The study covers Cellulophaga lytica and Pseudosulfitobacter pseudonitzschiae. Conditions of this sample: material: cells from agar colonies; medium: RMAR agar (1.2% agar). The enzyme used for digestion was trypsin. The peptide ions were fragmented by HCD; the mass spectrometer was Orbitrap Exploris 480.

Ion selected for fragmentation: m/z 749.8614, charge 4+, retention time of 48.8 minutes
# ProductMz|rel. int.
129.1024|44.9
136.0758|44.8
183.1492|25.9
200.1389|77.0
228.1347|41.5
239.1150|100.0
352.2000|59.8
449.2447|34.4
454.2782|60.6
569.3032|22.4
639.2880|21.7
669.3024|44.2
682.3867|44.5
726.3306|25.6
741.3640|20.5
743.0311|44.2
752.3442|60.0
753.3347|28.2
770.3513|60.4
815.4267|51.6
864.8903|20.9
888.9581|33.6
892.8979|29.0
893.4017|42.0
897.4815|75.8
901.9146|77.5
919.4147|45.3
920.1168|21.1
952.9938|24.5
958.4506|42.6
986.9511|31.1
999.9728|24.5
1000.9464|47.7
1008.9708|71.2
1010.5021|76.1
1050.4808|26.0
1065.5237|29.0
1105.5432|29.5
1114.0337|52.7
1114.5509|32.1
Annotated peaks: 454.2782: y4, 569.3032: y5 +D, 682.3867: y6 +L, 228.1347: y6+++, 897.4815: y8 +SQ, 449.2447: y8++, 901.9146: y16++, 958.4506: y17++ +L, 1008.9708: y18++ +T, 1065.5237: y19++ +L, 1114.0337: y20++ +P, 743.0311: y20+++, 920.1168: y25+++, 239.1150: b2 +TH, 352.2000: b3 +L, 669.3024: b6 +MDA, 770.3513: b7 +T, 919.4147: b17++, 1000.9464: b18++ +Y, 1050.4808: b19++ +V, 129.1024: y1-H2O, 864.8903: y15-NH3++, 892.8979: y16-H2O++, 893.4017: y16-NH3++, 999.9728: y18-H2O++, 1105.5432: y20-NH3++, 752.3442: b7-H2O, 136.0758: immonium Y
Likeliest peptide: THLMDATPLTLGQEFSGYVSQLDHGLK, carrying a calcium ion in place of two protons (+37.947 Da) at an undetermined site, probability 90%
Protein: Fumarate hydratase class II (fumC, F0RAG1); Location: 188-214; Organism: Cellulophaga lytica; Precursor neutral mass: 2995.416 Da